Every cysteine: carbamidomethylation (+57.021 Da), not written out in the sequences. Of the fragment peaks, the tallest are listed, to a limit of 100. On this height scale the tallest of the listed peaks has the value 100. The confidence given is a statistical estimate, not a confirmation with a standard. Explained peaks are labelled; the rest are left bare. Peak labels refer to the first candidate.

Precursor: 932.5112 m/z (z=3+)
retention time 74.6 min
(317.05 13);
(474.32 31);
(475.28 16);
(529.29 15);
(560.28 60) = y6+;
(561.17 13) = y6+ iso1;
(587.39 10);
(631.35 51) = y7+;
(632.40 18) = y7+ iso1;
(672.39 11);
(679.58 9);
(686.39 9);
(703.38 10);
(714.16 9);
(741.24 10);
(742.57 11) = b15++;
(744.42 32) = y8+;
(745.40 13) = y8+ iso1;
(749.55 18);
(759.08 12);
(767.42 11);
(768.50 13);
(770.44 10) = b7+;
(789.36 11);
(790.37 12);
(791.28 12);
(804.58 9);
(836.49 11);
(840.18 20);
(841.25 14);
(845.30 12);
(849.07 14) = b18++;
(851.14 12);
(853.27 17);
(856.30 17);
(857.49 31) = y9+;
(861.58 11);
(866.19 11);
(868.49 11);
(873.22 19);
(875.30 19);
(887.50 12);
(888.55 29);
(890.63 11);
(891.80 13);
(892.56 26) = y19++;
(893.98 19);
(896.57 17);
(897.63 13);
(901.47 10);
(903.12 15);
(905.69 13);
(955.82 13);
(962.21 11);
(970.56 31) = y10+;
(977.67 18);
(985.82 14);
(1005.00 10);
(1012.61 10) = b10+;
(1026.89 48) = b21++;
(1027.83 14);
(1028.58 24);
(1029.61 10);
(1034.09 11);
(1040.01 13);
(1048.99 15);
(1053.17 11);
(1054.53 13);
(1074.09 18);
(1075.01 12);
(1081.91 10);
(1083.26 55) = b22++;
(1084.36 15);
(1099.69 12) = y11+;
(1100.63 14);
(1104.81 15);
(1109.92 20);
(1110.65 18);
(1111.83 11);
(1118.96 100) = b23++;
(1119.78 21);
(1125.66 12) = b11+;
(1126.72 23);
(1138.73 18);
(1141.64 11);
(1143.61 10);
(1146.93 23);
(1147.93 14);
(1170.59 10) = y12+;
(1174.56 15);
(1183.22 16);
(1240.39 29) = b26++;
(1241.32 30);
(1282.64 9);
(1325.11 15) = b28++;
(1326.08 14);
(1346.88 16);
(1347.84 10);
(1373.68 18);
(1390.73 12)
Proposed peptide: TNKVDIVAGNIATGEAAAELILAGADGLK
Reliability: high
PTMs: none | Formula: C121H207N33O42 | Calculated monoisotopic mass: 2794.5076 Da | Precursor mass error: +1.5 ppm | Intensity explained: 35% | Backbone bonds with an ion: 13 of 28 | From protein: GMP reductase (GMPR, V5BAV1) | Residues: 281-309 | Protein's organism: Trypanosoma cruzi | Neutral mass: 2794.512 Da | Residues whose order the peaks leave open: T1-V7, A8-N10, A12-E15, G24-D26, G27-L28

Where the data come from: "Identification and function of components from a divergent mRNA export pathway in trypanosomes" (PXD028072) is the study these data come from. The origin of the sample is Trypanosoma cruzi Dm28c. Conditions of this sample: strain: Dm28c; genotype: wild type. Digestion enzyme: trypsin. Spectrometer: LTQ Orbitrap XL ETD. Fragment masses are of low resolution, good to about 0.5 m/z.